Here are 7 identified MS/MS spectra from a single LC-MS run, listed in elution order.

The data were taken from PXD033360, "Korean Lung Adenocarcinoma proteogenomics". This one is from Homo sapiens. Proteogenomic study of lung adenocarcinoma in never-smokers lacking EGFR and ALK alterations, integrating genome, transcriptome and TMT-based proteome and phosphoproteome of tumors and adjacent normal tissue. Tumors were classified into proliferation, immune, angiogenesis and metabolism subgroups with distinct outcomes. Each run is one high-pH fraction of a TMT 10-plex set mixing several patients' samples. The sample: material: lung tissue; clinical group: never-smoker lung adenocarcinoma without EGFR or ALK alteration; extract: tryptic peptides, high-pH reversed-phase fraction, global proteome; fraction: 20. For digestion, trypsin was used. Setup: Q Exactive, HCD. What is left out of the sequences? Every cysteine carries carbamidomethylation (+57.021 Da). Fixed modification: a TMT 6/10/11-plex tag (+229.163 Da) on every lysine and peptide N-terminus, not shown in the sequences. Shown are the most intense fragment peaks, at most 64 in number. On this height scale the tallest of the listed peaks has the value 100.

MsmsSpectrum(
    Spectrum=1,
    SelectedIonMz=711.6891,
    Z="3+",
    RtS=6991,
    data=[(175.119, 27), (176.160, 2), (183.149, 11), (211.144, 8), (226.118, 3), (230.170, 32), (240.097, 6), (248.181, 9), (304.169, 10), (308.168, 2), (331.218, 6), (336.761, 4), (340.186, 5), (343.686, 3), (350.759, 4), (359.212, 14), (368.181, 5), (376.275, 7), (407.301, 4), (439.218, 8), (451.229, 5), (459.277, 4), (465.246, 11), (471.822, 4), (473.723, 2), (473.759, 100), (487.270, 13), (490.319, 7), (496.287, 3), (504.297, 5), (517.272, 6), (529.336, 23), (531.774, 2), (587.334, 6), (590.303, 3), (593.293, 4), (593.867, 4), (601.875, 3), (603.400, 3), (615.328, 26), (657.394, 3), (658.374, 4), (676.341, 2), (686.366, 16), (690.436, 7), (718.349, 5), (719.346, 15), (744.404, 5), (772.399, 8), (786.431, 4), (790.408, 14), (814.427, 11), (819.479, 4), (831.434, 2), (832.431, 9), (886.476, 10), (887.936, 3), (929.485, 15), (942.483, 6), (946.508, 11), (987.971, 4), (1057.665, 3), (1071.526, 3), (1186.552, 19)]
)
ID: EQQAQQEDPIERFER at M+1 [99%]
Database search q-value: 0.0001
Fragment assignments:
m/z 175.119: y1
m/z 451.229: y3
m/z 226.118: y3^2
m/z 304.169: y4^2
m/z 946.508: y7
m/z 473.759: y7^2
m/z 359.212: b1
m/z 487.270: b2
m/z 615.328: b3
m/z 686.366: b4
m/z 814.427: b5
m/z 942.483: b6
m/z 1071.526: b7
m/z 1186.552: b8
m/z 590.303: y4-NH3
m/z 719.346: y5-NH3
m/z 832.431: y6-NH3
m/z 929.485: y7-NH3
m/z 465.246: y7-NH3^2
m/z 331.218: a1
m/z 459.277: a2
m/z 587.334: a3
m/z 658.374: a4
m/z 786.431: a5
m/z 183.149: int. PI-CO
m/z 211.144: int. PI
m/z 340.186: int. PIE
m/z 496.287: int. PIER
m/z 772.399: int. PIERFE
m/z 230.170: whole tag

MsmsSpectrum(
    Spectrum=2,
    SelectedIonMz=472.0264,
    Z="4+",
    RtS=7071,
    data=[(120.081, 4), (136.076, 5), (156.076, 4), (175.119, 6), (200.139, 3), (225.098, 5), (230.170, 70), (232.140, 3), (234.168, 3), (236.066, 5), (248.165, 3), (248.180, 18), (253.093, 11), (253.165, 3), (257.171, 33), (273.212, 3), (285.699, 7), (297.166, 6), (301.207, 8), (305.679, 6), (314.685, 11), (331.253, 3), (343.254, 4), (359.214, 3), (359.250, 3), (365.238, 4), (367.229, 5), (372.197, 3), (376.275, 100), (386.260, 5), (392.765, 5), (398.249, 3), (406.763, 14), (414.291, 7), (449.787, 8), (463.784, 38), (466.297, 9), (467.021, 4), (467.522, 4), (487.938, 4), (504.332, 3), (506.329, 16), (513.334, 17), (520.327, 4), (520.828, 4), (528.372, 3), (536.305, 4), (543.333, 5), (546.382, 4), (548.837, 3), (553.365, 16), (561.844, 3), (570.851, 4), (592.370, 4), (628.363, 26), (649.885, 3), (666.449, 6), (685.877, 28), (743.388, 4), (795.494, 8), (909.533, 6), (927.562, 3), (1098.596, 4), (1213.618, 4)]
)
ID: ALRLENITDDHK at M+2 [99%]
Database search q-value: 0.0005
Fragment assignments:
m/z 376.275: y1
m/z 513.334: y2
m/z 257.171: y2^2
m/z 628.363: y3
m/z 314.685: y3^2
m/z 743.388: y4
m/z 372.197: y4^2
m/z 301.207: b1
m/z 414.291: b2
m/z 285.699: b3^2
m/z 406.763: b5^2
m/z 463.784: b6^2
m/z 520.327: b7^2
m/z 570.851: b8^2
m/z 685.877: b10^2
m/z 359.250: y1-NH3
m/z 305.679: y3-H2O^2
m/z 553.365: b3-NH3
m/z 666.449: b4-NH3
m/z 795.494: b5-NH3
m/z 398.249: b5-NH3^2
m/z 909.533: b6-NH3
m/z 561.844: b8-H2O^2
m/z 273.212: a1
m/z 467.021: precursor-H2O^4
m/z 225.098: int. DH-CO
m/z 253.093: int. DH
m/z 230.170: whole tag
m/z 520.828: b7^2 13C

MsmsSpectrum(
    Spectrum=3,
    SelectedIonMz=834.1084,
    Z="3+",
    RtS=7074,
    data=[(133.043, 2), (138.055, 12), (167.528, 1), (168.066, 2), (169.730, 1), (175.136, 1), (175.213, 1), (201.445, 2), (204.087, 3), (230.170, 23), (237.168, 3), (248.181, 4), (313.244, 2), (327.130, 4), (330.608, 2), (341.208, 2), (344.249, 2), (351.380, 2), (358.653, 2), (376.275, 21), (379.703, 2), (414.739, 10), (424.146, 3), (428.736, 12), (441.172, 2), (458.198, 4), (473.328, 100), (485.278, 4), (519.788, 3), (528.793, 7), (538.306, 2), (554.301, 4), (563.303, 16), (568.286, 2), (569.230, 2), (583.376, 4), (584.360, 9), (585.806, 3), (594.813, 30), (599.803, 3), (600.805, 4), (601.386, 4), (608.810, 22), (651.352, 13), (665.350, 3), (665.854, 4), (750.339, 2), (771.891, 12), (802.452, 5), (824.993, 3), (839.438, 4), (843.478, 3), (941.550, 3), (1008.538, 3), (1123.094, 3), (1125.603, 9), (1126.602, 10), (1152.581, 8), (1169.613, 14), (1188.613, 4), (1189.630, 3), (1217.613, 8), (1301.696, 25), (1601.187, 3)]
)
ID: RCPGGVLSCIPDNNQQPK at M+2 [99%]
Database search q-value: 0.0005
Fragment assignments:
m/z 376.275: y1
m/z 473.328: y2
m/z 237.168: y2^2
m/z 601.386: y3
m/z 1169.613: y8
m/z 428.736: b6^2
m/z 485.278: b7^2
m/z 528.793: b8^2
m/z 608.810: b9^2
m/z 665.350: b10^2
m/z 583.376: y3-H2O
m/z 584.360: y3-NH3
m/z 1152.581: y8-NH3
m/z 839.438: b6-NH3
m/z 519.788: b8-H2O^2
m/z 599.803: b9-H2O^2
m/z 327.130: int. PDN
m/z 441.172: int. PDNN
m/z 569.230: int. PDNNQ
m/z 133.043: Imm-C(cam)
m/z 230.170: whole tag
m/z 665.854: b10^2 13C

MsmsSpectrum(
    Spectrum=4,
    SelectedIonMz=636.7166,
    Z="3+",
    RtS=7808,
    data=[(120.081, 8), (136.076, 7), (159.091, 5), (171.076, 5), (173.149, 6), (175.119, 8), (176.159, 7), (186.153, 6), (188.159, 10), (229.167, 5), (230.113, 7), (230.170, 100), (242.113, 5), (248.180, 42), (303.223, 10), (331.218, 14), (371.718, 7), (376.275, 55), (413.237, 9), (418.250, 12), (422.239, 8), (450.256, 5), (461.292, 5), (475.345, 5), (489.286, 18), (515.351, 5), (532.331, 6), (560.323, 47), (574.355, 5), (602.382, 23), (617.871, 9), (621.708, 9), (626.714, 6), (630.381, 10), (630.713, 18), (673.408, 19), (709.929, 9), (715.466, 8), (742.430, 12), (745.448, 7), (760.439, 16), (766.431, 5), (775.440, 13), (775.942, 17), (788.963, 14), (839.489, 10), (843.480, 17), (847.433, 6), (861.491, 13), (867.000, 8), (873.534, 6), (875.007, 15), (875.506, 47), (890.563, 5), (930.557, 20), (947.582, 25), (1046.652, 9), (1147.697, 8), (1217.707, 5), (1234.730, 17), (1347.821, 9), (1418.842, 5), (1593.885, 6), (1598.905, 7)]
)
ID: TSAALSTVGSAISRK at M+1 [99%]
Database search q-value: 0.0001
Fragment assignments:
m/z 376.275: y1
m/z 890.563: y6
m/z 947.582: y7
m/z 1046.652: y8
m/z 1147.697: y9
m/z 574.355: y9^2
m/z 1234.730: y10
m/z 617.871: y10^2
m/z 1347.821: y11
m/z 1418.842: y12
m/z 709.929: y12^2
m/z 745.448: y13^2
m/z 788.963: y14^2
m/z 331.218: b1
m/z 418.250: b2
m/z 489.286: b3
m/z 560.323: b4
m/z 673.408: b5
m/z 760.439: b6
m/z 861.491: b7
m/z 766.431: b14^2
m/z 515.351: y2-NH3
m/z 602.382: y3-NH3
m/z 715.466: y4-NH3
m/z 873.534: y6-NH3
m/z 930.557: y7-NH3
m/z 1217.707: y10-NH3
m/z 742.430: b6-H2O
m/z 843.480: b7-H2O
m/z 303.223: a1
m/z 461.292: a3
m/z 532.331: a4
m/z 630.381: precursor-H2O^3
m/z 230.113: int. SAA
m/z 230.170: whole tag
m/z 630.713: precursor-H2O^3 13C

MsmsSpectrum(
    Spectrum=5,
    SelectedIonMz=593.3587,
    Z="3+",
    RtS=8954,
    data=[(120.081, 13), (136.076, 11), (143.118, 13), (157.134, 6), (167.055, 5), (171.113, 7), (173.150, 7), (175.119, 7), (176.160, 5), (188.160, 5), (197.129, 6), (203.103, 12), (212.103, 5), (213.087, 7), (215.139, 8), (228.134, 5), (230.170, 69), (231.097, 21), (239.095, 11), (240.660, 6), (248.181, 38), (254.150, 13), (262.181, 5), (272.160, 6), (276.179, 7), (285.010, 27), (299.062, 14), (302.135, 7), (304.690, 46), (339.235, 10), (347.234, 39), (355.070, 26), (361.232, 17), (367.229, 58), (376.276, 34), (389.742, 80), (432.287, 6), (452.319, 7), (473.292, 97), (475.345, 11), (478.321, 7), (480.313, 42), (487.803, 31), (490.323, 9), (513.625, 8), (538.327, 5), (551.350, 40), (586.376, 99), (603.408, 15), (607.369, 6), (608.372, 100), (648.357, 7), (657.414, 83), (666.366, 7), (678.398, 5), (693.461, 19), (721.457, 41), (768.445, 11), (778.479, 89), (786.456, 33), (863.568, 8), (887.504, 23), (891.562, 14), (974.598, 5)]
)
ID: HLAGLGLTEAID[-18.0106]K [90%]
Precursor error: +2.2 ppm
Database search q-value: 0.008
Fragment assignments:
m/z 376.276: y1
m/z 473.292: y2
m/z 586.376: y3
m/z 657.414: y4
m/z 786.456: y5
m/z 887.504: y6
m/z 367.229: b1
m/z 480.313: b2
m/z 240.660: b2^2
m/z 551.350: b3
m/z 276.179: b3^2
m/z 608.372: b4
m/z 304.690: b4^2
m/z 721.457: b5
m/z 361.232: b5^2
m/z 778.479: b6
m/z 389.742: b6^2
m/z 891.562: b7
m/z 768.445: y5-H2O
m/z 974.598: b8-H2O
m/z 487.803: b8-H2O^2
m/z 339.235: a1
m/z 452.319: a2
m/z 693.461: a5
m/z 863.568: a7
m/z 143.118: int. GL-CO
m/z 171.113: int. GL
m/z 197.129: int. LT-H2O
m/z 203.103: int. TE-CO
m/z 213.087: int. TE-H2O
m/z 215.139: int. LT
m/z 228.134: int. GLG
m/z 231.097: int. TE
m/z 254.150: int. GLT-H2O
m/z 272.160: int. GLT
m/z 302.135: int. TEA
m/z 230.170: whole tag

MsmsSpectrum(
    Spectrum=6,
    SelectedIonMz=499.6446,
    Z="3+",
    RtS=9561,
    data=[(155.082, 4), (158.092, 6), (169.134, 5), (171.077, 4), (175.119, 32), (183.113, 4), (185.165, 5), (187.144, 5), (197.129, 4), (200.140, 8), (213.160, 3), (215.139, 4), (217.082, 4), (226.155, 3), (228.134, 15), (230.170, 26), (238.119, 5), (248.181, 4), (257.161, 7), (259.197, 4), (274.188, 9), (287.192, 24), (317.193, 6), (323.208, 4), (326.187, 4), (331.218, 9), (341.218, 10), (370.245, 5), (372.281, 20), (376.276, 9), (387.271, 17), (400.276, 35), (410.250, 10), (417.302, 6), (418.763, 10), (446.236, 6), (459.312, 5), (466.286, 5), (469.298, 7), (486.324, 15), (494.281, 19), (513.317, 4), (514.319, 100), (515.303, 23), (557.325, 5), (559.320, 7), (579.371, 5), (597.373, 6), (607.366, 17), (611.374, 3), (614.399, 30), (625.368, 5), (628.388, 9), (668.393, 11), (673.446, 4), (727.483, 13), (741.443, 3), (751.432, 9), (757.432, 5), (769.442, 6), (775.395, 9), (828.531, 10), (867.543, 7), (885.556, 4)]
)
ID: GLNPGTLNILVR at M+1 [99%]
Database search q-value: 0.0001
Fragment assignments:
m/z 175.119: y1
m/z 274.188: y2
m/z 387.271: y3
m/z 614.399: y5
m/z 727.483: y6
m/z 828.531: y7
m/z 885.556: y8
m/z 287.192: b1
m/z 400.276: b2
m/z 514.319: b3
m/z 611.374: b4
m/z 668.393: b5
m/z 769.442: b6
m/z 158.092: y1-NH3
m/z 257.161: y2-NH3
m/z 370.245: y3-NH3
m/z 597.373: y5-NH3
m/z 867.543: y8-H2O
m/z 751.432: b6-H2O
m/z 259.197: a1
m/z 372.281: a2
m/z 486.324: a3
m/z 741.443: a6
m/z 155.082: int. PG
m/z 185.165: int. LV-CO
m/z 187.144: int. TL-CO
m/z 197.129: int. TL-H2O
m/z 200.140: int. LN-CO
m/z 213.160: int. LV
m/z 215.139: int. TL
m/z 228.134: int. LN
m/z 341.218: int. LNI
m/z 230.170: whole tag

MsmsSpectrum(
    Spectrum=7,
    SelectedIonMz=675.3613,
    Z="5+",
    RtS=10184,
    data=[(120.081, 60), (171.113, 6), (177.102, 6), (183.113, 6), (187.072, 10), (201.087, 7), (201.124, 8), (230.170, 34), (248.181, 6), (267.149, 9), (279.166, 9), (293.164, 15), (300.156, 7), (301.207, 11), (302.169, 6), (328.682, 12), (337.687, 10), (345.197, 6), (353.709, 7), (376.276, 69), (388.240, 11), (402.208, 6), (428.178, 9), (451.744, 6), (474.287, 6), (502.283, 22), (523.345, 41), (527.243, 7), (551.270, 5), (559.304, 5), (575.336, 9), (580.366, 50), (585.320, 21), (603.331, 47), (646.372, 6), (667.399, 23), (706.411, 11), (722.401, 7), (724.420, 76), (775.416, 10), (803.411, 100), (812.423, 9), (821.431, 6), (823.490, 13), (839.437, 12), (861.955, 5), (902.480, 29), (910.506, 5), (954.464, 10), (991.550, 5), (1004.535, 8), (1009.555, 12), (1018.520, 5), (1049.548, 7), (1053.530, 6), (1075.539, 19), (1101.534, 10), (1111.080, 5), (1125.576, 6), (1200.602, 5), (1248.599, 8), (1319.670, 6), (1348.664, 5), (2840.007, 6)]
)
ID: ASNTAEVFFDGVRVPSENVLGEVGSGFK at M+2 [99%]
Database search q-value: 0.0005
Fragment assignments:
m/z 376.276: y1
m/z 523.345: y2
m/z 580.366: y3
m/z 667.399: y4
m/z 724.420: y5
m/z 823.490: y6
m/z 1009.555: y8
m/z 301.207: b1
m/z 388.240: b2
m/z 502.283: b3
m/z 603.331: b4
m/z 803.411: b6
m/z 902.480: b7
m/z 1049.548: b8
m/z 812.423: b13^2
m/z 861.955: b14^2
m/z 1018.520: b17^2
m/z 1075.539: b18^2
m/z 706.411: y5-H2O
m/z 353.709: y5-H2O^2
m/z 991.550: y8-H2O
m/z 585.320: b4-H2O
m/z 474.287: a3
m/z 575.336: a4
m/z 775.416: a6
m/z 171.113: int. LG
m/z 187.072: int. GE
m/z 201.087: int. AE
m/z 300.156: int. AEV
m/z 428.178: int. PSEN
m/z 527.243: int. PSENV
m/z 120.081: Imm-F
m/z 230.170: whole tag